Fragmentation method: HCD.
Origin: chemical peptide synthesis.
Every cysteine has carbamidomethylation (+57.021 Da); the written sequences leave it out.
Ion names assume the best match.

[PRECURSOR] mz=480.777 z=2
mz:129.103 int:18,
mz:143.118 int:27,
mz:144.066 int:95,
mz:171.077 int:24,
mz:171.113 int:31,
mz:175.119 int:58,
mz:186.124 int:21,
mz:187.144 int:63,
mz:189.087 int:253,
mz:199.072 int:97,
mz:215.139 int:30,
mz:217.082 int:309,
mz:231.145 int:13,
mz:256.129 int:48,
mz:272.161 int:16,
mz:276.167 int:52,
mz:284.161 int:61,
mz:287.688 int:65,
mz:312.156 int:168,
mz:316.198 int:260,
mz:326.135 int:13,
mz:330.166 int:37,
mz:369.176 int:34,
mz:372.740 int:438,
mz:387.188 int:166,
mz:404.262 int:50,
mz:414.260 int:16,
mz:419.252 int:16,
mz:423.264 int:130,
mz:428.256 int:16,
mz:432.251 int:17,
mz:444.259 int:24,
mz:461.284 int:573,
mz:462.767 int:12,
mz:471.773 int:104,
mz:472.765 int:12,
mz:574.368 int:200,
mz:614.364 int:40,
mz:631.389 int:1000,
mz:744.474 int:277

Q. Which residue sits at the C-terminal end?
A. Arginine (R).

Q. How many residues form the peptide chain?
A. It contains 9 residues.

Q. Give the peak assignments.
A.
631.389: y6
461.284: y4
372.740: y7 2+
217.082: b2
744.474: y7
316.198: y6 2+
189.087: a2
574.368: y5
312.156: b3-H2O
387.188: b4
423.264: y8 2+
471.773: p-H2O 2+
199.072: b2-H2O
287.688: y5 2+
187.144: int TL-CO
175.119: y1
276.167: y2
404.262: y3
614.364: y6-NH3
330.166: b3
369.176: b4-H2O
171.113: int LG
215.139: int TL
143.118: int LG-CO
444.259: y4-NH3
186.124: int GK
272.161: int TLG
414.260: y8-H2O 2+
231.145: y4 2+

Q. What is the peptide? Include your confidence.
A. DTLGLGKTR (very strong)

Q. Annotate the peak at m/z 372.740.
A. The ion observed at m/z 372.740 is y7 2+. It represents the last 7 residues (LGLGKTR), charge 2+.

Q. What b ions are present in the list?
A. b2, b3 and b4.

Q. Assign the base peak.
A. That peak, m/z 631.389, is y6: the last 6 residues (GLGKTR), charge 1+.

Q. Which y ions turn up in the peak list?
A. y1, y2, y3, y4, y5, y6, y7 and y8.